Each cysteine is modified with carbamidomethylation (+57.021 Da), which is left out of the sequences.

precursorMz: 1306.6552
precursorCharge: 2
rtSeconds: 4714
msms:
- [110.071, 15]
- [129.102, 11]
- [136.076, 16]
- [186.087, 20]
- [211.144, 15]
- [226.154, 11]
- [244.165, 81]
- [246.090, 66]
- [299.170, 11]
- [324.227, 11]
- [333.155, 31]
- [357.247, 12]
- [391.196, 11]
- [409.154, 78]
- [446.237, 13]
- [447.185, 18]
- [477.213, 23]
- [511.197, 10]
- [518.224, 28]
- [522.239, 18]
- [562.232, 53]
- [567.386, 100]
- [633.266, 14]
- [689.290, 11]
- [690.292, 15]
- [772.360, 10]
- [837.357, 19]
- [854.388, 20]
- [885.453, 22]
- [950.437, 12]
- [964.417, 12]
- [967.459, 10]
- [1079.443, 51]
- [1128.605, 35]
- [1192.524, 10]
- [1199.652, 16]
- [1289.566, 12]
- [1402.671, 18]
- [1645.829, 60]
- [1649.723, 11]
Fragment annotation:
129.102 → y(1)-H2O
136.076 → immonium Y
186.087 → internal GQ
211.144 → internal LP
226.154 → y(2)-H2O
244.165 → y(2)
246.090 → b(2)
299.170 → internal IGQ
324.227 → internal PLL
333.155 → internal GQF
357.247 → y(3)
391.196 → internal NYI
409.154 → b(3)
446.237 → internal IGQF
447.185 → internal PGYE
518.224 → internal PGYEA
522.239 → b(4)
562.232 → b(5)-NH3
567.386 → y(5)
690.292 → b(6)-NH3
837.357 → b(7)-NH3
854.388 → b(7)
950.437 → b(8)-NH3
967.459 → b(8)
1128.605 → y(10)
1199.652 → y(11)
1645.829 → y(15)
ID: MNYIGQFLPGYEAPAFMDPLLPK [high, 90%]
Mods: none; Precursor error: +4.0 ppm; Cleavages seen: 10 of 22; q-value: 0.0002; Taxon: Homo sapiens; Precursor neutral mass: 2611.296 Da; Residues whose order the peaks leave open: M1-N2, G5-F7, P9-E12, P14-D18, P19-L20, P22-K23

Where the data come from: Source species: Homo sapiens. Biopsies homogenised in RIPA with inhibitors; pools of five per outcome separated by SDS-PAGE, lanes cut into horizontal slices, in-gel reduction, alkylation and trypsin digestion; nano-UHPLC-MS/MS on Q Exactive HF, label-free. Sample conditions: run type: fraction series; material: kidney cortex biopsy, pooled; fraction: gel slice 15. Proteolysis was carried out with trypsin. Instrument used: Q Exactive HF.